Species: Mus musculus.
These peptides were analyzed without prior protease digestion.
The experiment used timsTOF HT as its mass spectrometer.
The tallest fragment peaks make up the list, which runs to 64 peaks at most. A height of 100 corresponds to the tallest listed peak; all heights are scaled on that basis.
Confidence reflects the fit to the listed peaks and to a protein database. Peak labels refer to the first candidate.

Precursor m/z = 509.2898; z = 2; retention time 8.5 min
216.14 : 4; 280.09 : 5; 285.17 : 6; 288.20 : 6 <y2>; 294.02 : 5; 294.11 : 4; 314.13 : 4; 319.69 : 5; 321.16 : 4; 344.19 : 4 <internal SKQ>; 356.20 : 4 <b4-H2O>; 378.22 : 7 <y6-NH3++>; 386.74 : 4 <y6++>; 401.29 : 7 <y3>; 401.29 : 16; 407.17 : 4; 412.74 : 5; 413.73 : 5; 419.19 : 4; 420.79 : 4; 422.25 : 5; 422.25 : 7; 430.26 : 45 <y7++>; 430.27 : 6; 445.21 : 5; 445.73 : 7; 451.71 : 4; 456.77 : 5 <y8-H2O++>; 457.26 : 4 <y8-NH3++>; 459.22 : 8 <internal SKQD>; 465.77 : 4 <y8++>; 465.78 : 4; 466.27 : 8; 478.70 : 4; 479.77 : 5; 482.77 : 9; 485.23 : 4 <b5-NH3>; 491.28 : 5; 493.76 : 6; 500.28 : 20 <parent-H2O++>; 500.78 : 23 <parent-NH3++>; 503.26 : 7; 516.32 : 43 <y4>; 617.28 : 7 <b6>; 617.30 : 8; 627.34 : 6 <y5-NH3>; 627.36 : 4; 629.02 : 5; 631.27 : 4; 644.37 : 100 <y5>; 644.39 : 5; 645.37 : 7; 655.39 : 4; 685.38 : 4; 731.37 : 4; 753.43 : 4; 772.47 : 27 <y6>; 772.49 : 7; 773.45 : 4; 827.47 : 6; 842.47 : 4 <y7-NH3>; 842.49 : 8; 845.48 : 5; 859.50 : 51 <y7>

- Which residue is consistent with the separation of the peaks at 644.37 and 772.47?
  Gap 128.10: lysine (K), residue mass 128.09.

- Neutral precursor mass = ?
  It comes to 1016.565 Da, via (m/z − 1.00728) × 2.

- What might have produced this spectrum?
  * SASKQDLLR (99%)

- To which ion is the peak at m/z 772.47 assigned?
  Ion: y6. m/z: 772.47. Corresponds to the last 6 residues (KQDLLR), charge 1+.

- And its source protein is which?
  SEC14-like protein 2 (Sec14l2, Q99J08), residues 114 to 122.

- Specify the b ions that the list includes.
  b6.